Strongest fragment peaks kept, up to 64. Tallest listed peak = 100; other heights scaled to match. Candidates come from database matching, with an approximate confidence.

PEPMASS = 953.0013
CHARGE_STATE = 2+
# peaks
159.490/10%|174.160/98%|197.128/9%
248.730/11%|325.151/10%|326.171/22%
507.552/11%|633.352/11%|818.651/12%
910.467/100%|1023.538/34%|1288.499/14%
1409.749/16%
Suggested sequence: AVPVEASEVLPIYSTSSR (tentative)
Assigned peaks:
910.467,y(8)
1023.538,y(9)
326.171,int(PVE)
1409.749,y(13)
197.128,int(VP)

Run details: In terms of species, the sample is from Caenorhabditis elegans. The digestion used trypsin. Measurements were performed with Q Exactive as the instrument. These are deconvoluted peaks, so an ion of higher charge, the precursor included, can appear at its 1+ m/z.